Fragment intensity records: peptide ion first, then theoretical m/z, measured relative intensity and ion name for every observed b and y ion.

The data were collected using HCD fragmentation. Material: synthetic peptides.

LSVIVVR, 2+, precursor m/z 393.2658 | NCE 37
175.119|100 <y1>, 201.123|30 <b2>
274.187|6 <y2>, 300.192|19 <b3>
373.256|33 <y3>, 486.340|52 <y4>
585.408|27 <y5>, 672.440|40 <y6>

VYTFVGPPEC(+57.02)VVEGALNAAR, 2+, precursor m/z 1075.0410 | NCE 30
175.119|5 <y1>, 246.156|3 <y2>
263.139|15 <b2>, 317.193|6 <y3>
364.187|24 <b3>, 431.236|7 <y4>
511.255|16 <b4>, 544.320|5 <y5>
610.324|3 <b5>, 615.357|2 <y6>
667.345|3 <b6>, 672.379|18 <y7>
693.346|6 <y13^2>, 741.872|100 <y14^2>
770.383|17 <y15^2>, 801.421|14 <y8>
819.917|3 <y16^2>, 893.451|2 <y17^2>
900.490|13 <y9>, 999.558|6 <y10>
1159.589|10 <y11>, 1288.631|3 <y12>
1385.684|17 <y13>, 1482.737|39 <y14>
1539.758|67 <y15>, 1638.827|9 <y16>
1785.895|1 <y17>

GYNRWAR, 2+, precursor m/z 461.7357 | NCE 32
175.119|100 <y1>, 221.092|28 <b2>
246.156|23 <y2>, 294.672|7 <y4^2>
335.135|4 <b3>, 339.161|1 <b5^2>
351.693|12 <y5^2>, 374.680|2 <b6^2>
432.235|57 <y3>, 491.236|37 <b4>
588.336|1 <y4>, 677.315|18 <b5>
702.379|3 <y5>, 748.353|44 <b6>

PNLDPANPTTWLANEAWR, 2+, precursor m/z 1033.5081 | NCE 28
175.119|6 <y1>, 212.103|35 <b2>
325.187|17 <b3>, 361.198|5 <y2>
432.235|7 <y3>, 440.214|100 <b4>
537.267|3 <b5>, 561.278|5 <y4>
608.304|13 <b6>, 675.321|9 <y5>
722.347|48 <b7>, 746.358|20 <y6>
813.905|22 <y14^2>, 859.442|15 <y7>
871.418|2 <y15^2>, 920.447|3 <b9>
1021.495|3 <b10>, 1045.521|16 <y8>
1146.569|10 <y9>, 1247.617|6 <y10>
1320.658|4 <b12>, 1344.670|86 <y11>
1458.712|13 <y12>, 1529.750|5 <y13>
1626.802|44 <y14>, 1741.829|3 <y15>

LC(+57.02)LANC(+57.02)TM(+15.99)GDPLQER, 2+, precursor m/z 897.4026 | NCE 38
175.119|9 <y1>, 274.122|36 <b2>
304.162|5 <y2>, 387.206|9 <b3>
432.220|6 <y3>, 458.243|1 <b4>
545.304|1 <y4>, 572.286|1 <b5>
642.357|100 <y5>, 757.384|1 <y6>
814.405|7 <y7>, 961.441|3 <y8>
1062.488|3 <y9>, 1222.519|1 <y10>
1336.562|2 <y11>, 1407.599|1 <y12>

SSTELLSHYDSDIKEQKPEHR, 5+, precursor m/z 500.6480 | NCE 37
175.071|21 <b2>, 175.119|42 <y1>
269.640|15 <y4^2>, 312.178|41 <y2>
388.888|12 <y9^3>, 441.220|9 <y3>
462.238|11 <y7^2>, 526.286|32 <y8^2>
538.273|100 <y4>, 582.828|26 <y9^2>
594.624|15 <y14^3>, 623.634|8 <y15^3>
640.341|6 <y10^2>, 661.329|9 <y16^3>
666.368|16 <y5>, 683.857|13 <y11^2>
741.371|13 <y12^2>, 794.427|22 <y6>
822.902|10 <y13^2>, 923.469|27 <y7>
1051.564|9 <y8>

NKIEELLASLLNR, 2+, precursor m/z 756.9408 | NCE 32
175.119|16 <y1>, 243.145|61 <b2>
289.162|8 <y2>, 356.229|57 <b3>
402.246|9 <y3>, 485.272|18 <b4>
515.330|5 <y4>, 602.362|30 <y5>
614.314|13 <b5>, 673.399|58 <y6>
699.919|10 <y12^2>, 727.398|13 <b6>
786.483|53 <y7>, 840.483|11 <b7>
899.567|33 <y8>, 911.520|7 <b8>
998.552|2 <b9>, 1028.610|36 <y9>
1157.652|100 <y10>, 1270.737|54 <y11>

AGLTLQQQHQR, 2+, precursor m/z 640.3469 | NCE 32
175.119|18 <y1>, 242.150|23 <b3>
303.178|37 <y2>, 343.198|29 <b4>
440.236|42 <y3>, 456.282|11 <b5>
469.252|26 <y7^2>, 519.776|48 <y8^2>
568.295|34 <y4>, 576.318|16 <y9^2>
584.340|6 <b6>, 604.828|15 <y10^2>
696.354|60 <y5>, 824.412|100 <y6>
937.496|66 <y7>, 977.516|8 <b9>
1038.544|46 <y8>